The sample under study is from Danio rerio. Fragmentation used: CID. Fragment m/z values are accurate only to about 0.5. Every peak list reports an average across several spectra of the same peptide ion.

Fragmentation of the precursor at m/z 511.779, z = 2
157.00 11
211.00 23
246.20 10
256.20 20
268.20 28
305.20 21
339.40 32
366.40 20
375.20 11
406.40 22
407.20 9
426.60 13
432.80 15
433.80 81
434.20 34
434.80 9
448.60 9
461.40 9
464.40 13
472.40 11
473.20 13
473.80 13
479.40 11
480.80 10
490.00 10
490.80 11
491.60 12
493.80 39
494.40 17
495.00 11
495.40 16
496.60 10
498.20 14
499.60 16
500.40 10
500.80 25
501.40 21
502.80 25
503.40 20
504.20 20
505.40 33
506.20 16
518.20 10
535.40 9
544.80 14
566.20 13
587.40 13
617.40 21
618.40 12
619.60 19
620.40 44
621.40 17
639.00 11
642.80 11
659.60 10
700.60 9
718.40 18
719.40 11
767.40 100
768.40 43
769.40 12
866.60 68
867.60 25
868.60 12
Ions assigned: [(305.20, "y_3 +TGK"), (406.40, "y_4 +T"), (505.40, "y_5 +V"), (620.40, "y_6 +D"), (767.40, "y_7 +F"), (866.60, "y_8 +V"), (433.80, "y_8++"), (256.20, "b_3 +GVV"), (617.40, "b_6 +FDV"), (718.40, "b_7 +T"), (502.80, "prec-H2O++"), (621.40, "y_6 iso1"), (719.40, "b_7 iso1"), (768.40, "y_7 iso1"), (867.60, "y_8 iso1")]
Peptide call: GVVFDVTTGK, probability 0.99
Mods: none
Elemental formula: C46H75N11O15
Monoisotopic mass: 1021.5444 Da
Cleavages seen: 6 of 9